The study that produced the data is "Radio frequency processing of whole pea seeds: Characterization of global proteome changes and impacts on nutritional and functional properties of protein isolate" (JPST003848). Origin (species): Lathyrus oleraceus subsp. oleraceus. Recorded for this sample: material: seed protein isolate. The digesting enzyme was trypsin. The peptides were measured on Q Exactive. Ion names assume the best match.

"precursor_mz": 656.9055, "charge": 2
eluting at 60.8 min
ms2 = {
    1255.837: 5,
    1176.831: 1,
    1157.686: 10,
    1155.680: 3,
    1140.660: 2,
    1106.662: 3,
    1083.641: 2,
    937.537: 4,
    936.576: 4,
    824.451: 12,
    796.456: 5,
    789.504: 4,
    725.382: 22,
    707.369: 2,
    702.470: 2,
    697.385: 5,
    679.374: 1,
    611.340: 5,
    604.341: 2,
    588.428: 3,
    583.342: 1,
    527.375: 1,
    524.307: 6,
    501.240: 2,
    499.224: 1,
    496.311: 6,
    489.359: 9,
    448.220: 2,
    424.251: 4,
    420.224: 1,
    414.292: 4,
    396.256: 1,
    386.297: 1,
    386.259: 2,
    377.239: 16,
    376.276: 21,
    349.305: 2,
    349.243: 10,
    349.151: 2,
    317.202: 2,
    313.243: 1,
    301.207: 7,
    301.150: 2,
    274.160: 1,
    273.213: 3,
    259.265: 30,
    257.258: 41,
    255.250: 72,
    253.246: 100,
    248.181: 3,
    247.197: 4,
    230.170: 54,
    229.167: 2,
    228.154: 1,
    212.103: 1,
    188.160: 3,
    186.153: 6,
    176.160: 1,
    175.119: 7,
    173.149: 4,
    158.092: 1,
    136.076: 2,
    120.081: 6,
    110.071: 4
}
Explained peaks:
376.276: y(1)
489.359: y(2)
588.428: y(3)
702.470: y(4)
789.504: y(5)
936.576: y(6)
377.239: b(1)
524.307: b(2)
611.340: b(3)
725.382: b(4)
824.451: b(5)
937.537: b(6)
707.369: b(4)-H2O
349.243: a(1)
496.311: a(2)
583.342: a(3)
697.385: a(4)
796.456: a(5)
301.150: int. SNV
349.151: int. FSN
448.220: int. FSNV
120.081: Imm-F
230.170: cleaved tag
Possible peptides: {"[TMT6plex]-FFSNVIK[TMT6plex]": 0.99}
PTMs: a TMT 6/10/11-plex tag on the N-terminus and a TMT 6/10/11-plex tag on K7; Molecular formula: C58[13C]8H103N11[15N]2O14; Matched intensity: 37%; Cleavages seen: 6 of 6; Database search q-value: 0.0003; Precursor neutral mass: 1311.796 Da; Order not fixed by the main ion series: none